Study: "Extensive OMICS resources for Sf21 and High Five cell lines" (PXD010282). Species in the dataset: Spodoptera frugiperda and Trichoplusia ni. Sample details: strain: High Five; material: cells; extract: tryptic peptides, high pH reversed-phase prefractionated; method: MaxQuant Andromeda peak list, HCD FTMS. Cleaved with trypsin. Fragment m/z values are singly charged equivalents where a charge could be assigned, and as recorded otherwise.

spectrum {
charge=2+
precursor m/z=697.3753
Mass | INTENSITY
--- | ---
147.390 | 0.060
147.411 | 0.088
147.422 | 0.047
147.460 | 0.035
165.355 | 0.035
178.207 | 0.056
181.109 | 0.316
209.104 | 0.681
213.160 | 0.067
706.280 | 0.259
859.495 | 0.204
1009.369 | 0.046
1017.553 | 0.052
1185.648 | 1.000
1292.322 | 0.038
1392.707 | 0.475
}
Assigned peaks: 859.495: y8; 1017.553: y10; 1185.648: y12; 209.104: b2; 181.109: a2
Top hit: HAPASAPTTATQLK
Certainty: 60%
Other possibilities: n/a
Precursor neutral mass: 1392.736 Da